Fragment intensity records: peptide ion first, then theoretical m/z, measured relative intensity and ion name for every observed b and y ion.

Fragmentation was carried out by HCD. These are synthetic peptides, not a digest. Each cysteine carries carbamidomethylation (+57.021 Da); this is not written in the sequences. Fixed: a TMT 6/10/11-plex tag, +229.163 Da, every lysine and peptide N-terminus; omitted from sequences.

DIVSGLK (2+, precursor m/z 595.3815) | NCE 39
```
mz=345.197 int=100 (b1+)
mz=376.276 int=48 (y1+)
mz=458.281 int=64 (b2+)
mz=489.360 int=11 (y2+)
mz=546.381 int=30 (y3+)
mz=557.350 int=55 (b3+)
mz=633.413 int=70 (y4+)
mz=644.382 int=21 (b4+)
mz=701.403 int=21 (b5+)
mz=732.482 int=40 (y5+)
mz=814.487 int=19 (b6+)
mz=845.566 int=30 (y6+)
```

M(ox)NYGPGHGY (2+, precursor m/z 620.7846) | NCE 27
```
mz=182.081 int=2 (y1+)
mz=239.103 int=2 (y2+)
mz=376.162 int=27 (y3+)
mz=377.206 int=2 (b1+)
mz=433.183 int=3 (y4+)
mz=491.249 int=5 (b2+)
mz=501.737 int=100 (b7++)
mz=530.248 int=83 (b8++)
mz=587.257 int=13 (y6+)
mz=654.312 int=13 (b3+)
mz=711.333 int=35 (b4+)
mz=750.321 int=4 (y7+)
mz=808.386 int=3 (b5+)
mz=865.408 int=63 (b6+)
mz=1002.466 int=2 (b7+)
```

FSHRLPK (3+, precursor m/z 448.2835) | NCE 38
```
mz=237.168 int=12 (y2++)
mz=301.168 int=6 (b3++)
mz=371.760 int=6 (y4++)
mz=376.276 int=35 (y1+)
mz=377.239 int=10 (b1+)
mz=379.219 int=34 (b4++)
mz=435.761 int=5 (b5++)
mz=440.290 int=7 (y5++)
mz=464.271 int=19 (b2+)
mz=473.328 int=100 (y2+)
mz=483.806 int=11 (y6++)
mz=601.330 int=10 (b3+)
mz=757.431 int=1 (b4+)
```

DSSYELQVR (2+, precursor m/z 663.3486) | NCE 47
```
mz=175.119 int=100 (y1+)
mz=274.187 int=12 (y2+)
mz=345.197 int=33 (b1+)
mz=402.246 int=6 (y3+)
mz=432.229 int=16 (b2+)
mz=515.330 int=20 (y4+)
mz=519.261 int=49 (b3+)
mz=644.373 int=3 (y5+)
mz=682.325 int=38 (b4+)
mz=807.436 int=2 (y6+)
mz=811.367 int=56 (b5+)
mz=894.468 int=3 (y7+)
mz=924.451 int=6 (b6+)
mz=981.500 int=11 (y8+)
mz=1052.510 int=2 (b7+)
```

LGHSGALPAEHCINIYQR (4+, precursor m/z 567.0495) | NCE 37
```
mz=175.119 int=61 (y1+)
mz=269.171 int=39 (b3++)
mz=303.178 int=9 (y2+)
mz=312.687 int=23 (b4++)
mz=341.198 int=65 (b5++)
mz=343.254 int=20 (b1+)
mz=376.716 int=100 (b6++)
mz=400.276 int=65 (b2+)
mz=433.258 int=36 (b7++)
mz=433.905 int=13 (b11+++)
mz=466.241 int=23 (y3+)
mz=481.785 int=7 (b8++)
mz=517.303 int=12 (b9++)
mz=537.335 int=33 (b3+)
mz=562.958 int=5 (b14+++)
mz=579.325 int=17 (y4+)
mz=581.825 int=11 (b10++)
mz=650.354 int=11 (b11++)
mz=693.368 int=66 (y5+)
mz=700.841 int=58 (y11++)
mz=752.425 int=26 (b6+)
mz=806.452 int=51 (y6+)
mz=821.412 int=8 (y14++)
mz=865.509 int=25 (b7+)
mz=966.483 int=66 (y7+)
mz=1103.542 int=15 (y8+)
mz=1232.584 int=9 (y9+)
mz=1400.674 int=9 (y11+)
```

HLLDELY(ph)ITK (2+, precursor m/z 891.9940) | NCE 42
```
mz=367.229 int=100 (b1+)
mz=376.276 int=53 (y1+)
mz=477.323 int=37 (y2+)
mz=480.313 int=49 (b2+)
mz=590.407 int=14 (y3+)
mz=593.397 int=15 (b3+)
mz=708.424 int=41 (b4+)
mz=833.437 int=5 (y4+)
mz=837.467 int=18 (b5+)
mz=946.521 int=2 (y5+)
mz=950.551 int=10 (b6+)
mz=1190.591 int=2 (y7+)
mz=1193.581 int=2 (b7+)
mz=1303.675 int=2 (y8+)
mz=1306.665 int=2 (b8+)
```

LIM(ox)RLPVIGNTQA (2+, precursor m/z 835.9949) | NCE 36
```
mz=218.114 int=29 (y2+)
mz=319.161 int=18 (y3+)
mz=343.254 int=100 (b1+)
mz=456.338 int=40 (b2+)
mz=490.226 int=5 (y5+)
mz=534.844 int=10 (b7++)
mz=591.386 int=8 (b8++)
mz=603.310 int=10 (y6+)
mz=619.896 int=5 (b9++)
mz=676.918 int=18 (b10++)
mz=727.442 int=11 (b11++)
mz=759.475 int=57 (b4+)
mz=799.431 int=18 (y8+)
mz=872.559 int=5 (b5+)
mz=1068.616 int=9 (y10+)
mz=1453.876 int=16 (b11+)
```

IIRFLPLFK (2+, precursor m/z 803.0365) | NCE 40
```
mz=343.254 int=56 (b1+)
mz=376.276 int=53 (y1+)
mz=436.800 int=1 (b5++)
mz=456.338 int=24 (b2+)
mz=485.326 int=4 (b6++)
mz=523.344 int=35 (y2+)
mz=541.868 int=4 (b7++)
mz=575.371 int=8 (y7++)
mz=612.439 int=26 (b3+)
mz=615.402 int=3 (b8++)
mz=631.913 int=4 (y8++)
mz=636.428 int=8 (y3+)
mz=733.481 int=100 (y4+)
mz=759.508 int=11 (b4+)
mz=846.565 int=18 (y5+)
mz=872.592 int=14 (b5+)
mz=969.645 int=2 (b6+)
mz=993.633 int=18 (y6+)
mz=1082.729 int=8 (b7+)
mz=1149.735 int=3 (y7+)
mz=1229.797 int=12 (b8+)
mz=1262.819 int=5 (y8+)
```

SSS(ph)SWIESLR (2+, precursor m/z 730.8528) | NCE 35
```
mz=175.119 int=100 (y1+)
mz=288.203 int=17 (y2+)
mz=317.202 int=30 (b1+)
mz=375.235 int=83 (y3+)
mz=404.234 int=19 (b2+)
mz=504.278 int=20 (y4+)
mz=617.362 int=18 (y5+)
mz=803.441 int=11 (y6+)
mz=844.344 int=12 (b5+)
mz=890.473 int=42 (y7+)
mz=957.428 int=9 (b6+)
mz=1086.471 int=4 (b7+)
```

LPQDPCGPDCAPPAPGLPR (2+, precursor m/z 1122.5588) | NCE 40
```
mz=175.119 int=10 (y1+)
mz=272.172 int=26 (y2+)
mz=343.254 int=100 (b1+)
mz=385.256 int=4 (y3+)
mz=440.307 int=6 (b2+)
mz=442.277 int=3 (y4+)
mz=539.330 int=44 (y5+)
mz=568.366 int=12 (b3+)
mz=610.367 int=6 (y6+)
mz=683.393 int=63 (b4+)
mz=707.420 int=18 (y7+)
mz=804.473 int=88 (y8+)
mz=875.510 int=19 (y9+)
mz=940.476 int=5 (b6+)
mz=997.497 int=5 (b7+)
mz=1035.540 int=76 (y10+)
mz=1150.567 int=4 (y11+)
mz=1209.577 int=4 (b9+)
mz=1247.620 int=11 (y12+)
mz=1304.642 int=19 (y13+)
mz=1369.608 int=2 (b10+)
mz=1440.645 int=2 (b11+)
mz=1464.672 int=5 (y14+)
mz=1561.725 int=72 (y15+)
mz=1676.752 int=2 (y16+)
mz=1901.863 int=5 (y18+)
```

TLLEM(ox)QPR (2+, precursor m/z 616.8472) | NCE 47
```
mz=175.119 int=36 (y1+)
mz=272.172 int=60 (y2+)
mz=331.218 int=73 (b1+)
mz=400.230 int=22 (y3+)
mz=444.302 int=100 (b2+)
mz=557.386 int=75 (b3+)
mz=686.429 int=84 (b4+)
```

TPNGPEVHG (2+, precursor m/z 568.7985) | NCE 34
```
mz=213.098 int=100 (y2+)
mz=312.167 int=14 (y3+)
mz=331.218 int=22 (b1+)
mz=531.282 int=18 (b8++)
mz=538.262 int=2 (y5+)
mz=542.314 int=7 (b3+)
mz=595.283 int=3 (y6+)
mz=599.335 int=19 (b4+)
mz=806.379 int=6 (y8+)
mz=825.430 int=51 (b6+)
mz=924.499 int=41 (b7+)
```